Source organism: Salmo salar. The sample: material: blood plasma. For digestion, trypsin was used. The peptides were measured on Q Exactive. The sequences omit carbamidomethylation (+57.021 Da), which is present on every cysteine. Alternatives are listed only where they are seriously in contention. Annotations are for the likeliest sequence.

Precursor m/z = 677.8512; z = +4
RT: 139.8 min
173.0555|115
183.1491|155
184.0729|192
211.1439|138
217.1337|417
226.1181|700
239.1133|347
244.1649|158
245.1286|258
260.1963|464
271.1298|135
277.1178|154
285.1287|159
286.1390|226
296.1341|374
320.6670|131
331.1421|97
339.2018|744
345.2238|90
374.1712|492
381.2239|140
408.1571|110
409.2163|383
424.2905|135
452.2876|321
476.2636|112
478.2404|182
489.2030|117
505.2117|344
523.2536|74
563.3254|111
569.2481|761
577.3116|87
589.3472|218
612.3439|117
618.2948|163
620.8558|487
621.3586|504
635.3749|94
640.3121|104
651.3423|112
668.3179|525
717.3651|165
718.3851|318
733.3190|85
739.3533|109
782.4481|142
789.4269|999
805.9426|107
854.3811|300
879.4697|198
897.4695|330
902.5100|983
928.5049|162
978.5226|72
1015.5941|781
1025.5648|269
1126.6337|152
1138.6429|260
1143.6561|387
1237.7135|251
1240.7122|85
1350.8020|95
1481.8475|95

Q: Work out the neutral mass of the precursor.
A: Neutral mass = 4 × (m/z − 1.00728) = 2707.376 Da.

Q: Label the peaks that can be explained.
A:
  569.2481 b(5)
  668.3179 b(6)
  374.1712 PFE internal
  260.1963 y(2)
  409.2163 b(4)
  296.1341 b(3)
  239.1133 b(2)
  505.2117 PFEM internal
  897.4695 y(7)
  854.3811 b(8)
  1025.5648 y(8)
  1138.6429 y(9)
  1237.7135 y(10)
  286.1390 VAD internal
  879.4697 y(14)^2
  717.3651 PFEMIV internal
  618.2948 PFEMI internal
  285.1287 b(5)^2
  782.4481 y(6)
  381.2239 a(4)
  408.1571 FEM internal
  739.3533 b(7)
  805.9426 y(13)^2
  331.1421 GIC internal
  1350.8020 y(11)
  1481.8475 y(12)
  635.3749 y(5)
  523.2536 DFFI internal

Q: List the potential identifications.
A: THGICVADPFEMIVLKDFFIDLK
Confidence: almost certain
Looks chimeric with: IPQLIAEIMGLR (2+, m/z 677.40): b(2) 211.1439, b(3) 339.2018, y(3) 345.2238, b(4) 452.2876, y(4) 476.2636, y(5) 589.3472, y(6) 718.3851, y(7) 789.4269, y(8) 902.5100, y(9) 1015.5941, y(10) 1143.6561, y(11) 1240.7122